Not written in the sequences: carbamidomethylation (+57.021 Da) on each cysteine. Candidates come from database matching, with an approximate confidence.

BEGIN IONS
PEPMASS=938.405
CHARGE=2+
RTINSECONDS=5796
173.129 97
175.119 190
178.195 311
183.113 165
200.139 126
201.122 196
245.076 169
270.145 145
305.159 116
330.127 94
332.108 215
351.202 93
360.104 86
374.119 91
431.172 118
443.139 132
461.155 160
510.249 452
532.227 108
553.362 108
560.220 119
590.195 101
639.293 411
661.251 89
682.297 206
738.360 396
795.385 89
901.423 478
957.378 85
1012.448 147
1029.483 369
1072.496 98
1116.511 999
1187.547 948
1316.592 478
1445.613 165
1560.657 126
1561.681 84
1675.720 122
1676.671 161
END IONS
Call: VTDDEEASQYVEGMFR [near certain, 99%]
PTMs: none | Chemical formula: C79H118N20O31S | Share of listed intensity explained: 77% | Bond coverage: 12 of 15 | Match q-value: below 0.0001 | Organism: Homo sapiens
Assigned peaks:
mz,ion
173.129,a2
175.119,y1
183.113,b2-H2O
201.122,b2
245.076,DE internal
305.159,y2-NH3
330.127,EEA internal
332.108,TDD internal
360.104,DDE internal
374.119,DEE internal
431.172,b4
461.155,TDDE internal
510.249,y4
532.227,a5
560.220,b5
639.293,y5
738.360,y6
901.423,y7
957.378,b9-H2O
1012.448,y8-NH3
1029.483,y8
1116.511,y9
1187.547,y10
1316.592,y11
1560.657,y13

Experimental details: Biological source: Homo sapiens. Recorded for this sample: material: retinal pigment epithelium, organelle-enriched fraction; clinical group: early AMD (Minnesota Grading System stage 2). Enzyme used for proteolysis: trypsin. Measurements were performed with Orbitrap Fusion Lumos as the instrument.